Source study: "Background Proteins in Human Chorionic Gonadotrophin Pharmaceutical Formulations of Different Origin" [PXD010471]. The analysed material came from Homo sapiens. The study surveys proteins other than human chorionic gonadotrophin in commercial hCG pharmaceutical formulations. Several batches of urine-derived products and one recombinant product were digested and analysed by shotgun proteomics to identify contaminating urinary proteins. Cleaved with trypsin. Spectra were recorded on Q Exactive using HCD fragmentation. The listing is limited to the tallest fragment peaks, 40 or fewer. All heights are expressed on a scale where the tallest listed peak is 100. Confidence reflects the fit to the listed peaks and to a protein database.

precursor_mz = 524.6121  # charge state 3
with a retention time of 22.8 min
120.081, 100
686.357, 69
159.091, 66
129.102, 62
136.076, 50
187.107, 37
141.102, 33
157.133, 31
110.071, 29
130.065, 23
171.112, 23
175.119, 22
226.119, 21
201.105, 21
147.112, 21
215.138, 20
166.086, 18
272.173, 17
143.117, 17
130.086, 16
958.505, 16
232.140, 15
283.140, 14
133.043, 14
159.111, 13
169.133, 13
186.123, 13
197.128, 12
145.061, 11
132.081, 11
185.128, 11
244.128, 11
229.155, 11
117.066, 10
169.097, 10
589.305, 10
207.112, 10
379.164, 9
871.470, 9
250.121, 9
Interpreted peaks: 147.112 y1+ +K, 379.164 y3+ +CE, 589.305 y5+ +PI, 686.357 y6+ +P, 871.470 y8+ +GK, 958.505 y9+ +S, 145.061 b2+ +GS, 244.128 b3+ +V, 129.102 y1-H2O+, 130.086 y1-NH3+, 226.119 b3-H2O+, 117.066 a2+, 159.091 W immonium
Best candidate: GSVAIWSGKPPICEK
Reliability: very high, 99%
PTMs: none
Calculated monoisotopic mass: 1570.8177 Da
Backbone bonds with an ion: 8 of 14
Neutral mass: 1570.814 Da